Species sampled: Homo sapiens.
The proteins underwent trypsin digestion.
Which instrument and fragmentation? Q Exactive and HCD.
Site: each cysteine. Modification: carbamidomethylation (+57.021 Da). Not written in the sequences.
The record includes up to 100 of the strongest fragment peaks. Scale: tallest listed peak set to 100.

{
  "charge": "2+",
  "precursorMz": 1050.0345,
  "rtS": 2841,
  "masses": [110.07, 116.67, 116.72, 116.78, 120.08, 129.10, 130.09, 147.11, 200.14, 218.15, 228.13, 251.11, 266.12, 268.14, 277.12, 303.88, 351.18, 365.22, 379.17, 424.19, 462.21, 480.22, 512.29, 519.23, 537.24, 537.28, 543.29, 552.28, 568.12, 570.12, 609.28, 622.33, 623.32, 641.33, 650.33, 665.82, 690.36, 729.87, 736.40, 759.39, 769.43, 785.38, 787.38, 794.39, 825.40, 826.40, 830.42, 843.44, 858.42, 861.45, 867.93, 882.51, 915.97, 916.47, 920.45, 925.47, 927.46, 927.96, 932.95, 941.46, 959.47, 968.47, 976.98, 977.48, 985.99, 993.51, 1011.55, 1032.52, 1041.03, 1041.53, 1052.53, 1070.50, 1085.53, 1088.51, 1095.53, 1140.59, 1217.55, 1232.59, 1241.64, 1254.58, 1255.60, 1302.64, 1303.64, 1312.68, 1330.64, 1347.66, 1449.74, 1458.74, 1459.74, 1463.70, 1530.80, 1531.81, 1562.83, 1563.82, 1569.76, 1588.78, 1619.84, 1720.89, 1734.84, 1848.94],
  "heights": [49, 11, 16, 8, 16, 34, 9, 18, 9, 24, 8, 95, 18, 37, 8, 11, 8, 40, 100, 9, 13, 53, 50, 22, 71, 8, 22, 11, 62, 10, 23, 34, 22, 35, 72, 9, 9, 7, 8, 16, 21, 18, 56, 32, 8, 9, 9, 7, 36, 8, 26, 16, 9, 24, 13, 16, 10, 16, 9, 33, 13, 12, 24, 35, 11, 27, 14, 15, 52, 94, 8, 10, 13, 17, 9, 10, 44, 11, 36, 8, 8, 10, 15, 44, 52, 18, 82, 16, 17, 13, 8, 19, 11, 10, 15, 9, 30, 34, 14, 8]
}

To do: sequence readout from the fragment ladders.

Precursor record: m/z 1050.0345 | charge 2+ | neutral mass 2098.054 Da.

y ladder, read from the C-terminal end, beginning with water plus a proton (19.018):
y1 147.11: +128.09 = K
y2 218.15: +71.04 = A
y3 365.22: +147.07 = F
y4 512.29: +147.07 = F
y5 641.33: +129.04 = E
y6 769.43: +128.10 = K
y7 882.51: +113.08 = L/I
y8 1011.55: +129.04 = E
y9 1140.59: +129.04 = E
y10 1241.64: +101.05 = T
y11 1312.68: +71.04 = A
y12 1449.74: +137.06 = H
y13 1562.83: +113.09 = L/I
y14 1619.84: +57.01 = G
y15 1720.89: +101.05 = T
y16 1848.94: +128.05 = Q
Subtracting the last y ion from MH+: 250.12 = a stretch that the mass alone does not identify

The b-ion series, read from the N-terminus, with a start of 1.007 (one proton):
b2 251.11: +250.10 = perhaps S + Y (order unknown)
b3 379.17: +128.06 = Q
b4 480.22: +101.05 = T
b5 537.24: +57.02 = G
b6 650.33: +113.09 = L/I
b7 787.38: +137.05 = H
b8 858.42: +71.04 = A
b9 959.47: +101.05 = T
b10 1088.51: +129.04 = E
b11 1217.55: +129.04 = E
b12 1330.64: +113.09 = L/I
b13 1458.74: +128.10 = K
b15 1734.84: +276.10 = perhaps E + F (order unknown)
(MH+ - H2O) less the final b ion: 346.21 = a stretch that the mass alone does not identify

Result: [gap 250.10]QTGLHATEELKEFFAK, incomplete where a mass is shown. L = Leu or Ile.

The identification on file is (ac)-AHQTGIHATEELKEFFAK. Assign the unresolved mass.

250.10 = (ac)-AH (calculated 250.107)
Its calculated mass is 2098.048 Da, and the precursor gives 2098.054.

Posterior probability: 0.99
Matched peaks:
110.07	imm. H
120.08	imm. F
129.10	y1-H2O
130.09	y1-NH3
147.11	y1
200.14	y2-H2O
218.15	y2
251.11	b2
266.12	HQ internal
277.12	EF internal
351.18	a3
365.22	y3
379.17	b3
424.19	EFF internal
462.21	b4-H2O
480.22	b4
512.29	y4
519.23	b5-H2O
537.24	b5
552.28	KEFF internal
609.28	b11++
622.33	a6
623.32	y5-H2O
641.33	y5
650.33	b6
665.82	b12++
729.87	b13++
759.39	a7
769.43	y6
785.38	b14-H2O++
787.38	b7
794.39	b14++
830.42	a8
858.42	b8
867.93	b15++
882.51	y7
915.97	y16-H2O++
916.47	y16-NH3++
932.95	b16-NH3++
941.46	b16++
959.47	b9
968.47	b17-NH3++
976.98	b17++
977.48	b17++ iso1
993.51	y17++
1011.55	y8
1041.03	precursor-H2O++
1041.53	precursor-NH3++
1070.50	b10-H2O
1088.51	b10
1140.59	y9
1217.55	b11
1241.64	y10
1302.64	a12
1303.64	a12 iso1
1312.68	y11
1330.64	b12
1449.74	y12
1458.74	b13
1459.74	b13 iso1
1562.83	y13
1569.76	b14-H2O
1619.84	y14
1720.89	y15
1734.84	b15
1848.94	y16